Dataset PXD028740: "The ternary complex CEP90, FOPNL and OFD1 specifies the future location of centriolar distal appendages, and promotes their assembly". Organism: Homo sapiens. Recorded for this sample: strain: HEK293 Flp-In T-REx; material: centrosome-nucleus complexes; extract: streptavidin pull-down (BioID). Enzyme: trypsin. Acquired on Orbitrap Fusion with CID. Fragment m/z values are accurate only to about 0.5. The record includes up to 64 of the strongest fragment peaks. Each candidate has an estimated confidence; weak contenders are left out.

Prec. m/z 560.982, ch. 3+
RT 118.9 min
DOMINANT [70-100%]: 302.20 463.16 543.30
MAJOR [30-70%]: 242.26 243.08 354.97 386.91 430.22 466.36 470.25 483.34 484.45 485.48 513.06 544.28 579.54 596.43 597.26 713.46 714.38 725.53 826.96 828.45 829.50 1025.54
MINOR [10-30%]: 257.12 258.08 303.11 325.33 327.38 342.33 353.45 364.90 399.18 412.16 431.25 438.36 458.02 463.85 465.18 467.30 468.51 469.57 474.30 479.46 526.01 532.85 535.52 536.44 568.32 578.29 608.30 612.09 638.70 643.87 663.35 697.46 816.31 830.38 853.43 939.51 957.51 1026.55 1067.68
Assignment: QGALLLEQDGIIKPW
Posterior probability: 99%
Also possible: n/a
Modifications: none
Monoisotopic mass: 1679.9247 Da
Bond coverage: 9 of 14
Protein match: Bifunctional ligase/repressor BirA (birA, P06709)
Protein's organism: Escherichia coli
Specificity: one end was not made by the enzyme
Stretches of unproven order: Q1-A3, P14-W15
Assigned peaks:
| m/z | ion |
|---|---|
| 257.12 | b3 |
| 302.20 | y2 |
| 430.22 | y3 |
| 483.34 | b5 |
| 543.30 | y4 or y9(2+) |
| 578.29 | b6-H2O |
| 596.43 | b6 |
| 713.46 | y6 |
| 725.53 | b7 |
| 828.45 | y7 |
| 853.43 | b8 |
| 939.51 | y8-NH3 |
| 1025.54 | b10 |
| 1026.55 | b10 M+1 |